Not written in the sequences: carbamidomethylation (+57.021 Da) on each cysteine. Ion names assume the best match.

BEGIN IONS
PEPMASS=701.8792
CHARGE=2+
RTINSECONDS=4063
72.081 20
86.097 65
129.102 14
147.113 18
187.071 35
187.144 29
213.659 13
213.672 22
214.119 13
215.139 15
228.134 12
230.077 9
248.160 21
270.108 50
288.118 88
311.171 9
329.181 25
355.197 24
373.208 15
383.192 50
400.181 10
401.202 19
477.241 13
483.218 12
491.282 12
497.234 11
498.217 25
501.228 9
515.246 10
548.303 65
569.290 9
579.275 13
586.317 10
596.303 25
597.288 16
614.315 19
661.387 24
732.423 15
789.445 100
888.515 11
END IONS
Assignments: Imm-V (72.08); Imm-L/I (86.10); y1-H2O (129.10); y1 (147.11); b2 (187.07); internal-TI-CO (187.14); internal-NV (214.12); internal-TI (215.14); internal-IN (228.13); y2 (248.16); b3-H2O (270.11); b3 (288.12); internal-TIN-H2O (311.17); internal-TIN (329.18); a4 (373.21); b4-H2O (383.19); b4 (401.20); y5 (491.28); b5-H2O (497.23); b5-NH3 (498.22); b5 (515.25); y6 (548.30); a6 (586.32); b6-H2O (596.30); b6-NH3 (597.29); b6 (614.32); y7 (661.39); y8 (732.42); y9 (789.45); y10 (888.52)
Peptide: GETINVGAIGGSVTK
Match confidence: 0.99
Competing matches: n/a
Modifications: none
Elemental formula: C59H103N17O22
Calculated monoisotopic mass: 1401.7464 Da
Intensity explained: 86%
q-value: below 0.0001
Protein match: CAP64 gene product-related (CNAG_03644, J9VKK8)
Residues: 108-122
Observed mass: 1401.744 Da
Order not fixed by the main ion series: G1-E2, G11-V13

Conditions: Sample species: Cryptococcus neoformans VNI. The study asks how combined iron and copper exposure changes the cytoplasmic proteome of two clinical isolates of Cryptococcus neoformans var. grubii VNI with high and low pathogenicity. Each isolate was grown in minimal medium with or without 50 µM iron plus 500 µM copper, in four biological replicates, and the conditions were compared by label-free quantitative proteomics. Conditions of this sample: strain: clinical isolate 2807 (VNI); material: cytoplasmic protein extract of yeast cells; medium: minimal medium. Proteins were cut into peptides with trypsin. These spectra were measured on Q Exactive HF.